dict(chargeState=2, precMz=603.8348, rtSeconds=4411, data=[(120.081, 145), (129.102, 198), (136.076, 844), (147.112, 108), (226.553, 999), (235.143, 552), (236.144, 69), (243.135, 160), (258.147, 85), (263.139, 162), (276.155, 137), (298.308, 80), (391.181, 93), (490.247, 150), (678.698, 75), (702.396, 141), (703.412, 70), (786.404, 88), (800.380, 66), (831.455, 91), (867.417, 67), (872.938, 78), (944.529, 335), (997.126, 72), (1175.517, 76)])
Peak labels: 147.11: y1 +K, 276.16: y2 +E, 391.18: y3 +D, 490.25: y4 +V, 702.40: y6 +LV, 831.46: y7 +E, 944.53: y8 +L, 263.14: b2 +YV, 129.10: y1-H2O, 258.15: y2-H2O, 235.14: a2, 243.14: internal LE, 136.08: imm(Y), 236.14: a2 isotope
Putative peptide: YVLELVVDEK, 99%
Mods: none
Molecular formula: C56H91N11O18
Theoretical neutral mass: 1205.6544 Da
Precursor mass error: +0.6 ppm
Matched intensity: 63%
Backbone bonds with an ion: 7 of 9
Protein match: Acetate kinase (ackA, A0ABX5QPL8)
Location: 65-74
Species: Fervidobacterium changbaicum
Neutral mass: 1205.655 Da

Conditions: Origin (species): Fervidobacterium changbaicum. Experimental condition: strain: CBS-1; genome: CP026721. Proteins were subjected to digestion with trypsin. Data were collected on Orbitrap Exploris 480.